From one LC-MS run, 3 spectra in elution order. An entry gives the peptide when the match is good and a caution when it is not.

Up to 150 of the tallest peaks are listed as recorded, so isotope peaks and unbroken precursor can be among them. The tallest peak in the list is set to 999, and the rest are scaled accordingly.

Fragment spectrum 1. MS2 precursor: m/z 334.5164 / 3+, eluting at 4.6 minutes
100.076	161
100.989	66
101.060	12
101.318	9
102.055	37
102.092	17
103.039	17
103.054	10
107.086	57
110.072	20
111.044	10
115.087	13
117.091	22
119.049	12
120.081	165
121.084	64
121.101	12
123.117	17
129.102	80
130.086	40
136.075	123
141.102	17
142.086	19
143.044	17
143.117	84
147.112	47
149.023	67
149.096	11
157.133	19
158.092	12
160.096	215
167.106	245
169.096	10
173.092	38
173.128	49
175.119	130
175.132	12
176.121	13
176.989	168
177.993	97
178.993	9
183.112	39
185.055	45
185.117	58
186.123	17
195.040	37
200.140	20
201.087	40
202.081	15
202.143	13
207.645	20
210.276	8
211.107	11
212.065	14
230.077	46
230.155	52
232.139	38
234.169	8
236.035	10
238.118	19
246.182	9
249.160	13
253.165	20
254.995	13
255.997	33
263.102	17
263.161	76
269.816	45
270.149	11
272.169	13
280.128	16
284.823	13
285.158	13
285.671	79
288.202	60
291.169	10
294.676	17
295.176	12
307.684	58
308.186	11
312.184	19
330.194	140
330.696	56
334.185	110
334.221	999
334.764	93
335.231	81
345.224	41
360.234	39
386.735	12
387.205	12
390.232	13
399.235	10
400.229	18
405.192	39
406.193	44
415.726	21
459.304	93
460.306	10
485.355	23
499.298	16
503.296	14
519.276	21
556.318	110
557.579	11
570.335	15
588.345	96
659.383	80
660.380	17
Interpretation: DNIAEVK[+57.0215]R - 75%
Interpreted peaks: 330.194 is y5++; 175.119 is y1+; 588.345 is y4+; 459.304 is y3+; 659.383 is y5+; 285.671 is y4-H2O++; 330.696 is y5++ M+1; 230.155 is y3++; 230.077 is b2+; 360.234 is y2+; 102.055 is imm E; 294.676 is y4++; 660.380 is y5+ M+1; 202.081 is a2+; 570.335 is y4-H2O+; 212.065 is b2-H2O+; 176.121 is y1+ M+1; 295.176 is y4++ M+1; 158.092 is y1-NH3+; 386.735 is y6++; 460.306 is y3+ M+1

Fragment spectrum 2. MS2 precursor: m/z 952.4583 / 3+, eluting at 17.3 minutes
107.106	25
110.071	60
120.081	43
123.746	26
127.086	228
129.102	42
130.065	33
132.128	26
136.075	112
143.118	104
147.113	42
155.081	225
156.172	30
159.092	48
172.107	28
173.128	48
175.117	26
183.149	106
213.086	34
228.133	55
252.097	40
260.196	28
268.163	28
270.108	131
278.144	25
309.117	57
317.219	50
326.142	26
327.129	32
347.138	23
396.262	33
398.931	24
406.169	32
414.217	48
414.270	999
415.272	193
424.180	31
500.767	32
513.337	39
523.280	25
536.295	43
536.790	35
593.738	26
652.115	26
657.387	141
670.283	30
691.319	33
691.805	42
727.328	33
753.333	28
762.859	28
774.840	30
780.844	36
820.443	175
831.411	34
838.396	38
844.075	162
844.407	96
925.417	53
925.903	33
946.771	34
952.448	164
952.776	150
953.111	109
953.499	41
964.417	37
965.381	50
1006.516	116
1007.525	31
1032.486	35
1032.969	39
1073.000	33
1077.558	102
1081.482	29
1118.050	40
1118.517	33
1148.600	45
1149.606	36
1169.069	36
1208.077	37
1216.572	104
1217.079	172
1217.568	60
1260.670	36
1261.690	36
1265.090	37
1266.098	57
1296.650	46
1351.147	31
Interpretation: GPN[+0.9840]GPPTAVGAQHSQC[+57.0215]FAAWYGSVPGLK - 98%
Theoretical neutral mass: 2854.3497 Da
Precursor error: +1.2 ppm
Matched intensity: 69%
Bond coverage: 16 of 27
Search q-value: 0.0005
From protein: Pyruvate dehydrogenase E1 component subunit beta, mitochondrial (pdhB, Q86HX0)
Species: Dictyostelium discoideum
Residues the ladder does not order: G1-P2, P6-V9, G10-C16, G22-S23
Interpreted peaks: 414.270 is y4+; 127.086 is a2+; 155.081 is b2+; 415.272 is y4+ M+1; 820.443 is y8+; 1217.079 is y23++ M+1; 952.448 is parent+++; 952.776 is parent+++ M+1; 657.387 is y7+; 270.108 is b3+; 1006.516 is y9+; 136.075 is imm Y; 953.111 is parent+++ M+2; 1216.572 is y23++; 1077.558 is y10+; 110.071 is imm H; 309.117 is b4-H2O+; 228.133 is int(AVG); 925.417 is b19++; 317.219 is y3+; 159.092 is imm W; 1148.600 is y11+; 120.081 is imm F; 129.102 is y1-H2O+; 147.113 is y1+; 252.097 is b3-H2O+; 513.337 is y5+; 1265.090 is y24++; 1208.077 is y23-NH3++; 780.844 is b16++; 1149.606 is y11+ M+1; 1032.486 is y19++; 946.771 is parent-NH3+++; 831.411 is b10-H2O+; 213.086 is int(PN[+0.9840]); 1073.000 is y20-H2O++; 406.169 is b5-H2O+; 327.129 is b4+; 424.180 is b5+; 1007.525 is y9+ M+1; 1351.147 is y26++; 268.163 is int(PGL); 260.196 is y2+

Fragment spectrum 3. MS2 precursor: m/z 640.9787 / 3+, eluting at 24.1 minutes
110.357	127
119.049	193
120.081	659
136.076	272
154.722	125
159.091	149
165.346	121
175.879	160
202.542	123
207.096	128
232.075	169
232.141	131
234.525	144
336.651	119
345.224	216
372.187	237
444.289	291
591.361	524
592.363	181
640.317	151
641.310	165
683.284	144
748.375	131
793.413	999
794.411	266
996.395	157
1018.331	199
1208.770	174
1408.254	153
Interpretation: EFLAC[+57.0215]YETISDFVLGR isolated at M+1 - 90%
Theoretical neutral mass: 1918.9135 Da
Matched intensity: 60%
Bond coverage: 5 of 15
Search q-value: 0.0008
From protein: V-type proton ATPase subunit C (vatC, P54648)
Species: Dictyostelium discoideum
Residues the ladder does not order: E1-I9, S10-D11, G15-R16
Interpreted peaks: 793.413 is y7+; 120.081 is imm F; 591.361 is y5+; 444.289 is y4+; 136.076 is imm Y; 794.411 is y7+ M+1; 372.187 is b3-H2O+; 345.224 is y3+; 592.363 is y5+ M+1; 232.075 is int(AC[+57.0215]); 232.141 is y2+

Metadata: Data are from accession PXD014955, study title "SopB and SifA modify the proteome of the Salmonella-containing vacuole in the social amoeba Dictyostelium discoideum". Species listed for the study: Dictyostelium discoideum and Salmonella enterica subsp. enterica serovar Typhimurium str. 14028S. Sample conditions: fraction: gel slice 7. The protease here was trypsin. Tandem mass spectra were obtained on Q Exactive by means of HCD fragmentation.